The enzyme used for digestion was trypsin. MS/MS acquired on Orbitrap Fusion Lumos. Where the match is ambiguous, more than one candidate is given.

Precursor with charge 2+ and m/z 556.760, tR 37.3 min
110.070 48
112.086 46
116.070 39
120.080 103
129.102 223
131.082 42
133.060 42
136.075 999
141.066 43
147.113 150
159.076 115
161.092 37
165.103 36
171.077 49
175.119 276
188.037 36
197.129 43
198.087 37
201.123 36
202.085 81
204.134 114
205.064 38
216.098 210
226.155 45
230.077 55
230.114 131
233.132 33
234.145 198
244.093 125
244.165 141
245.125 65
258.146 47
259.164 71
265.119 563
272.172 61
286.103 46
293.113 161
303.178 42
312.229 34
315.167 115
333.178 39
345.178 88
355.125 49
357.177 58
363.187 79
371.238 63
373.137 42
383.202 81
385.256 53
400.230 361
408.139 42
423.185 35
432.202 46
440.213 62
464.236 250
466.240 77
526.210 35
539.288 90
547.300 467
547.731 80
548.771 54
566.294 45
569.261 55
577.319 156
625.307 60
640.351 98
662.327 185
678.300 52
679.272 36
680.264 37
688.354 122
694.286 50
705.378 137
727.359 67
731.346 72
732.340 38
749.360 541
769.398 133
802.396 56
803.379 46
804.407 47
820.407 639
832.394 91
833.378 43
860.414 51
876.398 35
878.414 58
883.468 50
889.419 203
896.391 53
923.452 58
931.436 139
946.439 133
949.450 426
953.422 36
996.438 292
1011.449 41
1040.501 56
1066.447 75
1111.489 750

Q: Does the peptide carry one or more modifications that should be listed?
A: No.

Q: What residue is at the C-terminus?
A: K (lysine).

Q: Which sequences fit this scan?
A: YEDQLTESK (confidence 99%)

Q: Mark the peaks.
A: 129.102 [y1-H2O], 136.075 [imm Y], 147.113 [y1], 234.145 [y2], 265.119 [a2], 293.113 [b2], 345.178 [y3-H2O], 355.125 [EDQ-H2O internal], 357.177 [DQL internal], 363.187 [y3], 373.137 [EDQ internal], 408.139 [b3], 464.236 [y4], 577.319 [y5], 688.354 [y6-NH3], 705.378 [y6], 802.396 [y7-H2O], 803.379 [y7-NH3], 820.407 [y7], 931.436 [y8-H2O], 949.450 [y8]

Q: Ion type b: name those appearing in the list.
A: b2 and b3.

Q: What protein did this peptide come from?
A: Cytosol aminopeptidase (g.14109, A0A1B6FE83, Cuerna arida), residues 175 to 183; it is shared, with other genes numbering 1.